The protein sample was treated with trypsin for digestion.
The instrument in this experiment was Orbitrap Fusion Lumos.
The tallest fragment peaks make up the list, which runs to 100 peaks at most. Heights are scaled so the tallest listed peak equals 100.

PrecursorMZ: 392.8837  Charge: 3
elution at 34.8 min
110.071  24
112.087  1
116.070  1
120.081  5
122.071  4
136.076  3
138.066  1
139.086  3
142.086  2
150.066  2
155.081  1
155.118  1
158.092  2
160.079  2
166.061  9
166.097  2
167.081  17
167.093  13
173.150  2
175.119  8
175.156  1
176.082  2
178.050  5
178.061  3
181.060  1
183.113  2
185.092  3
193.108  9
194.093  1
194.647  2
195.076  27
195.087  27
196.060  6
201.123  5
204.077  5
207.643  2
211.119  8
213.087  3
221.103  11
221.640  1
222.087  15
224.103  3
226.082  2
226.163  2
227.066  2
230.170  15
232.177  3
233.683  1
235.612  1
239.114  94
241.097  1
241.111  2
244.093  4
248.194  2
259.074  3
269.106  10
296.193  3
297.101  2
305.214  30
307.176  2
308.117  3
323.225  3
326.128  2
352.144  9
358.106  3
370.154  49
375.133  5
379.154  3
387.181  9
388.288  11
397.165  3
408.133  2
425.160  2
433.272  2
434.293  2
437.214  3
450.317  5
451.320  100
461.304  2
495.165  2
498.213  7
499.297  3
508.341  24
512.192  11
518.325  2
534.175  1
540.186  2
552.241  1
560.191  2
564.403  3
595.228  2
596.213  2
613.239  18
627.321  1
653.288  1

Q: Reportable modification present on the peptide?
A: Yes: a TMTpro tag on K7.

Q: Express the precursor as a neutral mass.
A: 1175.629 Da, the result of (m/z minus 1.00728) times 3.

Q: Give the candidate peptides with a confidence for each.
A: THMQDLK(tmtpro), probability 95%

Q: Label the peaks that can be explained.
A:
110.071 → immonium H
211.119 → a2
221.103 → b2-H2O
226.163 → y1^2
239.114 → b2
241.097 → b4-NH3^2
241.111 → int. HM-CO
244.093 → int. QD
269.106 → int. HM
305.214 → whole tag
352.144 → b3-H2O
370.154 → b3
375.133 → int. MQD
397.165 → int. HMQ
434.293 → y1-NH3
451.320 → y1
498.213 → b4
512.192 → int. HMQD
564.403 → y2
595.228 → b5-H2O
596.213 → b5-NH3
613.239 → b5

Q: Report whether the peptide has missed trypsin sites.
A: It has none.